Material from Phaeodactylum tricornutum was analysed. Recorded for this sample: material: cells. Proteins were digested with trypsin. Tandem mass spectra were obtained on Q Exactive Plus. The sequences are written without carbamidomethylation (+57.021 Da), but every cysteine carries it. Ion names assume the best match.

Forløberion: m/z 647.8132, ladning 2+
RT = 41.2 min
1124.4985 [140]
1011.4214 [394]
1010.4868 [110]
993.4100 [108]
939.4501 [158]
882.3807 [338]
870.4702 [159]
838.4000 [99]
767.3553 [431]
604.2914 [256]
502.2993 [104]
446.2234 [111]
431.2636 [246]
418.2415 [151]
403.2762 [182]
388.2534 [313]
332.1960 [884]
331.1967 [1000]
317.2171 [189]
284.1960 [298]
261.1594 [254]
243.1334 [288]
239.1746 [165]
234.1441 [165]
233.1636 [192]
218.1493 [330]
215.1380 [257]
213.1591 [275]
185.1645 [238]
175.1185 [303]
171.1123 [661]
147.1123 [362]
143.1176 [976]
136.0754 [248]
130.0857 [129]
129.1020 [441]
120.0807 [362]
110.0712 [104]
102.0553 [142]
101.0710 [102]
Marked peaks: {"Imm-E": 102.0553, "y(1)-H2O": 129.1020, "y(1)-NH3": 130.0857, "Imm-Y": 136.0754, "a(2)": 143.1176, "y(1)": 147.1123, "b(2)": 171.1123, "internal LE-CO": 215.1380, "y(2)": 234.1441, "internal LE": 243.1334, "b(3)": 284.1960, "y(3)": 331.1967, "y(4)": 446.2234, "y(6)": 604.2914, "y(7)": 767.3553, "y(8)": 882.3807, "y(9)-H2O": 993.4100, "y(9)": 1011.4214, "y(10)": 1124.4985}
Sequences that fit:
1. GLLEDYGTDPSK (confidence 0.99)
Theoretical neutral mass: 1293.6089 Da
Precursor error: +2.3 ppm
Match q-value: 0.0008
Protein: Uncharacterized protein (PTTT1_LOCUS29836, A0A8J9SYU9)
Measured neutral mass: 1293.612 Da
Termini: one end was not made by the enzyme